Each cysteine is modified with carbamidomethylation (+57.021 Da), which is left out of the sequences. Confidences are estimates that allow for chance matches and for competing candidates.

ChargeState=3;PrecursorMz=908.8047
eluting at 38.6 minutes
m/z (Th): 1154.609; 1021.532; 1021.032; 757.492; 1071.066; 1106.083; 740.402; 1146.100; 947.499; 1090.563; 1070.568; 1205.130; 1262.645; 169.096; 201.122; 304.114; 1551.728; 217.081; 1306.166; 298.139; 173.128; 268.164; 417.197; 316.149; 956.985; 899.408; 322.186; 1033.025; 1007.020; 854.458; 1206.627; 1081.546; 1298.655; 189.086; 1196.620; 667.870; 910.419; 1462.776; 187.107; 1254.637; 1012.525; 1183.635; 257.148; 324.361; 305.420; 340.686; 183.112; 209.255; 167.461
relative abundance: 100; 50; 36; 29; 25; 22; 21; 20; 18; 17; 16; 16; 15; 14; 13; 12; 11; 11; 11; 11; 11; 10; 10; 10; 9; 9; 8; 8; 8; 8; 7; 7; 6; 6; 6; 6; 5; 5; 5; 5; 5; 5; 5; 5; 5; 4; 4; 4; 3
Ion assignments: 169.096 internal-PA, 173.128 a2, 183.112 b2-H2O, 189.086 internal-DT-CO, 201.122 b2, 217.081 internal-DT, 268.164 internal-PAV, 298.139 b3-H2O, 304.114 internal-SDT, 316.149 b3, 417.197 b4, 740.402 y12^2, 757.492 y6, 854.458 y14^2, 947.499 y15^2, 1012.525 y16-NH3^2, 1021.032 y16^2, 1021.532 y16^2 iso1, 1070.568 y17^2, 1071.066 y17^2 iso1, 1106.083 y18^2, 1146.100 y19-NH3^2, 1154.609 y19^2, 1196.620 y20-NH3^2, 1205.130 y20^2, 1262.645 y21^2, 1306.166 y22^2, 1462.776 y12-NH3
Candidates:
#1 LSDTPAVFWLDENRAHDRELIVK	0.99
Modifications: none
Formula: C122H190N34O37
Calculated mass: 2723.4031 Da
Backbone bonds with an ion: 11 of 22
Source protein: Isocitrate dehydrogenase [NADP] (Fjoh_2181, A5FHV4)
Position in protein: 478-500
Observed mass: 2723.392 Da
Order not shown by the fragments: L10-D11, E12-D17, R18-K23

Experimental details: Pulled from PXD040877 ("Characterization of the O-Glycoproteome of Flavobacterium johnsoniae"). Species of origin: Flavobacterium johnsoniae UW101. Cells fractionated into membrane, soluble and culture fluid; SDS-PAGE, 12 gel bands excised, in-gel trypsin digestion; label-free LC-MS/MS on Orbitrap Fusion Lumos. The protease used was trypsin. Acquired on Orbitrap Fusion Lumos.